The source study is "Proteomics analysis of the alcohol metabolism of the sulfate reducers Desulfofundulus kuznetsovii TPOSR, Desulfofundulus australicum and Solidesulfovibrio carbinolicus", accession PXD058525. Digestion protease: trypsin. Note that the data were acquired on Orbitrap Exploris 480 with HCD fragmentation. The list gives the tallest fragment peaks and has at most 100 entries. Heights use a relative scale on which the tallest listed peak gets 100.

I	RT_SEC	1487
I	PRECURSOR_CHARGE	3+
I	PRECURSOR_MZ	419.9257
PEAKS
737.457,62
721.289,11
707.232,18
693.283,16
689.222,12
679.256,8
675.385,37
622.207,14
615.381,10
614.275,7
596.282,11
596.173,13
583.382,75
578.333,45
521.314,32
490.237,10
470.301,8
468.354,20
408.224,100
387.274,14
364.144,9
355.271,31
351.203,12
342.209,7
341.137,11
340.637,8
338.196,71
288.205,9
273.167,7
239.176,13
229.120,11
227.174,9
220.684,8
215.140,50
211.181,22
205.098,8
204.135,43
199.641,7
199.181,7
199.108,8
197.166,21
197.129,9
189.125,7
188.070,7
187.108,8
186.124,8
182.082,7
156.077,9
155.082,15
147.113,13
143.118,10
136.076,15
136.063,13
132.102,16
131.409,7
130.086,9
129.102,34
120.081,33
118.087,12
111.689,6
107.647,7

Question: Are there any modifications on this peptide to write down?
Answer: The answer is no.

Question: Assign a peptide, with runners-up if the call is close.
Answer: KIIIDPGIGFGK
Chance of being right: 0.99

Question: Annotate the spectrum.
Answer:
y1 147.113
y2 204.135
y3 351.203
y4 408.224
y5 521.314
y6 578.333
y7 675.385
y7++ 338.196
b3 355.271
b4 468.354
b5 583.382
b7 737.457
y1-H2O 129.102
y1-NH3 130.086
y2-H2O 186.124
y2-NH3 187.108
int. PG 155.082
int. II-CO 199.181
int. GF 205.098
int. II 227.174
int. ID 229.120
imm F 120.081

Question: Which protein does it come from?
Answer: Dihydropteroate synthase (SAMN02745218_00081, A0A1M4SCH4, Desulfofundulus australicus), residues 300 to 311 (not unique: other genes encoding it, 2).